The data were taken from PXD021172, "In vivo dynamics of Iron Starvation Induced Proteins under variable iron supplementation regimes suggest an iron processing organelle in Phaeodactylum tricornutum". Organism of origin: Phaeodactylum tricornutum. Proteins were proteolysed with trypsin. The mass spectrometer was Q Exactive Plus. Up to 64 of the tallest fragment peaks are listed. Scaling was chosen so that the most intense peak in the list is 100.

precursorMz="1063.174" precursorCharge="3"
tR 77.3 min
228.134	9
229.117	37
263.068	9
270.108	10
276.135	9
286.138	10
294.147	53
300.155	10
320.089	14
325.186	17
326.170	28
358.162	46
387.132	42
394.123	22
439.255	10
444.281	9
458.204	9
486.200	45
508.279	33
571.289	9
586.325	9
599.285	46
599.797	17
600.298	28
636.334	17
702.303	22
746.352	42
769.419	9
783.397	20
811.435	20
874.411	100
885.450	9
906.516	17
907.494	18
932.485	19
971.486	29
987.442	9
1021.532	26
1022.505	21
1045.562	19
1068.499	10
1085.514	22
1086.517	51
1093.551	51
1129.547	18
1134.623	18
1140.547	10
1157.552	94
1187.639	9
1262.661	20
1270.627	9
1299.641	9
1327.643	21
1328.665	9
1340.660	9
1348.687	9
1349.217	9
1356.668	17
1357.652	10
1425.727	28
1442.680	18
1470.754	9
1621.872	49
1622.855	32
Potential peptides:
1) C(cam)PEVLFQPNLTGLEM(ox)DGIADSTFQTIM(ox)K | near certain
Elemental formula: C138H219N33O47S3 | Monoisotopic mass: 3186.4923 Da | Bonds covered: 18 of 27 | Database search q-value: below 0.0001 | Observed mass: 3186.500 Da
Assignments: 874.41 is b7; 1157.55 is y10; 294.15 is y2; 1093.55 is y10-CH4SO; 1086.52 is y9; 599.29 is b5; 486.20 is b4; 746.35 is b6; 387.13 is b3; 229.12 is internal-EV; 508.28 is y4; 971.49 is y8; 326.17 is internal-PEV; 1085.51 is b9; 1327.64 is y12; 783.40 is y6; 1442.68 is y13; 325.19 is internal-PNL; 636.33 is y5; 1356.67 is b12; 320.09 is internal-M(ox)DG; 286.14 is internal-DGI; 439.26 is internal-PEVL; 300.16 is internal-GLE; 458.20 is a4; 571.29 is a5; 1299.64 is b11; 228.13 is internal-NL; 586.33 is internal-PEVLF; 276.14 is y2-H2O; 1328.67 is a12; 263.07 is internal-M(ox)D; 1270.63 is y11; 444.28 is y4-CH4SO